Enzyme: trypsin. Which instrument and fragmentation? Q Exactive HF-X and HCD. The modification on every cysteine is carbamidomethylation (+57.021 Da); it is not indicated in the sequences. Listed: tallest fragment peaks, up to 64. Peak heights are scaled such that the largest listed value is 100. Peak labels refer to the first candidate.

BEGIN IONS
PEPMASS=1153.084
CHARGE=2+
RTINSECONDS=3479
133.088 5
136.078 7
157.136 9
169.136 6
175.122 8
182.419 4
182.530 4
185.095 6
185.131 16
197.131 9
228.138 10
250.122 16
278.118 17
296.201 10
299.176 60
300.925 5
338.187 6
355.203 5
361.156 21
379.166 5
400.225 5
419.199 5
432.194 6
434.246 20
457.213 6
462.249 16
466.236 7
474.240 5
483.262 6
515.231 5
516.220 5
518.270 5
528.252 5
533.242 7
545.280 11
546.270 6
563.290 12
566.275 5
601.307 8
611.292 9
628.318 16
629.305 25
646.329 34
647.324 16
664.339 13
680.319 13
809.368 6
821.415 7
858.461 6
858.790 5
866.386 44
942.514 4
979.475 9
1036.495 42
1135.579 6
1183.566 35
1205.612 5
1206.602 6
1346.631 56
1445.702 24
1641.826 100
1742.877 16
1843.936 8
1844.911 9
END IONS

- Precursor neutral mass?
  Take the m/z, subtract 1.00728, multiply what remains by 2, and you get 2304.153 Da.

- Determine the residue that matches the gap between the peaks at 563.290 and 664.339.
  Observed difference: 101.049. Matching residue: threonine (T). Residue mass: 101.048.

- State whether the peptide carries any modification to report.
  Negative.

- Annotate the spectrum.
  y1 +R = 175.122 | y2 +Y = 338.187 | y4 +NN = 566.275 | y5 +N = 680.319 | y6 +E = 809.368 | y7 +G = 866.386 | y8 +I = 979.475 | y9 +G = 1036.495 | y10 +F = 1183.566 | y11 +Y = 1346.631 | y12 +V = 1445.702 | y14 +PV = 1641.826 | y14 2+ = 821.415 | y15 +T = 1742.877 | y16 +T = 1843.936 | b2 +AL = 185.131 | b3 +N = 299.176 | b5 +YT = 563.290 | b6 +T = 664.339 | b5-H2O = 545.280 | b6-H2O = 646.329 | b9-NH3 = 942.514 | a2 = 157.136 | int PV-CO = 169.136 | int PV = 197.131 | int LN = 228.138 | int NY-CO = 250.122 | int NY = 278.118 | int PVV = 296.201 | int NYT-H2O = 361.156 | int NYT = 379.166 | imm. Y = 136.078

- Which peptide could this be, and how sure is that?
  * ALNYTTPVVYFGIGENNNYR | confident, 99%

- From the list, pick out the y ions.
  y1, y2, y4, y5, y6, y7, y8, y9, y10, y11, y12, y14, y15 and y16.